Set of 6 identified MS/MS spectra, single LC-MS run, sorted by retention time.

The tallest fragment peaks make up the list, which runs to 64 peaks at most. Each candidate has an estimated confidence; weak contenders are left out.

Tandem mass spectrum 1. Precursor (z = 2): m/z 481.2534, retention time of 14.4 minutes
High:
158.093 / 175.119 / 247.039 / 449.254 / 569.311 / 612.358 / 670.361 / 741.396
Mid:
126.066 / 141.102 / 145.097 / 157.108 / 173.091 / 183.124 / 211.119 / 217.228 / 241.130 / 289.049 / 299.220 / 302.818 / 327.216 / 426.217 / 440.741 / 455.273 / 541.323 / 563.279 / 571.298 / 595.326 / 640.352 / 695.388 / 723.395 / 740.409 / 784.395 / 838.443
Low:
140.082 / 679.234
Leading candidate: RAVQNAM(ox)R (99%)
Formula: C37H68N16O12S; Theoretical neutral mass: 960.4923 Da; Bonds covered: 5 of 7; Order not fixed by the main ion series: R1-V3
Fragment matches: {"y1": 175.119, "b3": 327.216, "b4": 455.273, "b5": 569.311, "b6": 640.352, "y1-H2O": 157.108, "y1-NH3": 158.093, "y5-CH4SO": 571.298, "y6-CH4SO": 670.361, "y7-CH4SO": 741.396, "b2-NH3": 211.119, "a3": 299.220, "a5": 541.323, "a6": 612.358, "p-CH4SO++": 449.254}

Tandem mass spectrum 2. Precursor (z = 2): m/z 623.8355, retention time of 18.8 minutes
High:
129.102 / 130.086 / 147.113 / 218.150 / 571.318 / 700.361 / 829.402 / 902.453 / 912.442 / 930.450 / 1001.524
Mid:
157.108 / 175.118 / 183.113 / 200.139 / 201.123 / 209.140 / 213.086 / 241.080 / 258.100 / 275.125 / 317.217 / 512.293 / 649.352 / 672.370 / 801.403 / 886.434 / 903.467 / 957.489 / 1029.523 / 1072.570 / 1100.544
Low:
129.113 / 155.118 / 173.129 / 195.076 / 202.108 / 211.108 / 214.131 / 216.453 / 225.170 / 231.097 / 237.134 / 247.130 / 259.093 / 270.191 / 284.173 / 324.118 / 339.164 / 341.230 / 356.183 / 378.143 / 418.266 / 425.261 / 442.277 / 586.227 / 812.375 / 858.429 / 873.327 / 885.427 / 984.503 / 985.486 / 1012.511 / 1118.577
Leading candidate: RIATEEETVAK (99%)
Formula: C52H91N15O20; Theoretical neutral mass: 1245.6565 Da; Bonds covered: 9 of 10; Order not fixed by the main ion series: R1-I2
Fragment matches: {"y1": 147.113, "y2": 218.150, "y3": 317.217, "y4": 418.266, "b2": 270.191, "b3": 341.230, "b4": 442.277, "b5": 571.318, "b6": 700.361, "b7": 829.402, "b8": 930.450, "b9": 1029.523, "y1-H2O": 129.102, "y1-NH3": 130.086, "y2-H2O": 200.139, "y2-NH3": 201.123, "b7-NH3": 812.375, "b8-H2O": 912.442, "a1": 129.113, "a6": 672.370, "a7": 801.403, "a8": 902.453, "a9": 1001.524, "internal TE-H2O": 213.086, "internal TE": 231.097, "internal EE-H2O": 241.080, "internal EE": 259.093}

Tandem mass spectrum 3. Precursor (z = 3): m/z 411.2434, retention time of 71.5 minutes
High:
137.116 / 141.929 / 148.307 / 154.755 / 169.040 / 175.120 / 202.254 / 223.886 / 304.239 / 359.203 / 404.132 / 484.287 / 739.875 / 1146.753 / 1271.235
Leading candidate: VRLDYIIPSR (90%)
Formula: C56H94N16O15; Theoretical neutral mass: 1230.7085 Da; Bonds covered: 3 of 9; Order not fixed by the main ion series: V1-D4, Y5-I7, P8-S9
Fragment matches: {"y1": 175.120, "y3": 359.203, "b4": 484.287}

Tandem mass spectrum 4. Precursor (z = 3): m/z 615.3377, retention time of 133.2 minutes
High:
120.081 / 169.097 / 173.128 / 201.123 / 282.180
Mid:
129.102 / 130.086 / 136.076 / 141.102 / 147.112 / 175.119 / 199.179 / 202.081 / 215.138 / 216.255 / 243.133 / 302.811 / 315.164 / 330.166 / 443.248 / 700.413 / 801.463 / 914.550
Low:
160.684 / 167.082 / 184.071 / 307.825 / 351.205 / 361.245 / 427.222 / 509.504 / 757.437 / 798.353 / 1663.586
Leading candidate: SLEIPAIVGTSNATETIK (90%)
Formula: C80H138N20O29; Theoretical neutral mass: 1842.9939 Da; Bonds covered: 5 of 17; Order not fixed by the main ion series: S1-L2, P5-E15, T16-I17
Fragment matches: {"y1": 147.112, "y3": 361.245, "b2": 201.123, "b3": 330.166, "b4": 443.248, "y1-H2O": 129.102, "y1-NH3": 130.086, "a2": 173.128, "internal IPA": 282.180}
Likely also present: NSIITPAMLLR [z=2] - y1 175.119, b2 202.081, b3 315.164, y6 700.413, y7 801.463, y8 914.550

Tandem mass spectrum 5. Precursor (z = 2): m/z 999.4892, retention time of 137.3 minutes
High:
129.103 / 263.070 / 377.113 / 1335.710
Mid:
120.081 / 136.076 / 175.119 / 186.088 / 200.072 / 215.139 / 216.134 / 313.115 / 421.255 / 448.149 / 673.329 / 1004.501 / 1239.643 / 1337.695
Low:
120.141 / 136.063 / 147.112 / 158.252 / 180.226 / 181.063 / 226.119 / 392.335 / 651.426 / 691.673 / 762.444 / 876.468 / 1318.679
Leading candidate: M(ox)DNASKPSFQNVLEFVR (90%)
Formula: C87H136N24O28S; Theoretical neutral mass: 1996.9677 Da; Bonds covered: 7 of 16; Order not fixed by the main ion series: M1-D2, S5-K6, P7-N11, V12-E14, F15-V16
Fragment matches: {"y1": 175.119, "y3": 421.255, "y6": 762.444, "y11": 1335.710, "b2": 263.070, "b3": 377.113, "b4": 448.149, "y11-NH3": 1318.679, "b3-CH4SO": 313.115, "internal NA": 186.088, "internal SK": 216.134, "internal PSFQNV": 673.329, "F immonium": 120.081}

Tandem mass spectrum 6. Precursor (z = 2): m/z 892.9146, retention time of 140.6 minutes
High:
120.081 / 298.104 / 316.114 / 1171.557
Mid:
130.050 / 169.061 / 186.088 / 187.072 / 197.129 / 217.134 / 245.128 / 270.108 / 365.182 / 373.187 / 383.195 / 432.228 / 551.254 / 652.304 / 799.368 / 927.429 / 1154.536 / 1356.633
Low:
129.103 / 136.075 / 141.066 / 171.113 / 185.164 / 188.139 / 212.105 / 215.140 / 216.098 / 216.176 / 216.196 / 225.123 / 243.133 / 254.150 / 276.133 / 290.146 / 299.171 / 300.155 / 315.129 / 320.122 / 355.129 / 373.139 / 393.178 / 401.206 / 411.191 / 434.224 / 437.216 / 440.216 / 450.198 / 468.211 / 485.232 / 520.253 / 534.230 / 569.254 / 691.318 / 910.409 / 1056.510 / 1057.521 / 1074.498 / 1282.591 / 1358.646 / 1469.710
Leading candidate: EGELGQPFQFTNFRD (99%)
Formula: C80H113N21O26; Theoretical neutral mass: 1783.8166 Da; Bonds covered: 11 of 14; Order not fixed by the main ion series: E1-G2, G5-Q6, R14-D15
Fragment matches: {"y2": 290.146, "y3": 437.216, "y4": 551.254, "y5": 652.304, "y6": 799.368, "y7": 927.429, "y8": 1074.498, "y9": 1171.557, "y11": 1356.633, "y12": 1469.710, "b2": 187.072, "b3": 316.114, "y4-NH3": 534.230, "y7-NH3": 910.409, "y9-NH3": 1154.536, "y10-NH3": 1282.591, "b2-H2O": 169.061, "b3-H2O": 298.104, "b4-H2O": 411.191, "b5-H2O": 468.211, "internal LG": 171.113, "internal GQ": 186.088, "internal EL-CO": 215.140, "internal TN": 216.098, "internal PF-CO": 217.134, "internal EL-H2O": 225.123, "internal EL": 243.133, "internal PF": 245.128, "internal FQ": 276.133, "internal LGQ": 299.171, "internal GEL": 300.155, "internal QPF": 373.187, "internal PFQF": 520.253, "F immonium": 120.081}

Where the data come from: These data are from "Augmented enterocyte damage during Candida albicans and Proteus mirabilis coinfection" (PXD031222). The study covers Candida albicans and Proteus mirabilis HI4320. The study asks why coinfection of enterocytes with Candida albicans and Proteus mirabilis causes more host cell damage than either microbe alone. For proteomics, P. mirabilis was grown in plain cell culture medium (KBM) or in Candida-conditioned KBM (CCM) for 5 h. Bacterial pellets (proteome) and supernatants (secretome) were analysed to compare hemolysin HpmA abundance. Sample conditions: strain: HI4320; medium: KBM cell culture medium; treatment: none (unconditioned medium); time: 5 h. The protein sample was treated with trypsin for digestion. Acquisition instrument: Q Exactive HF.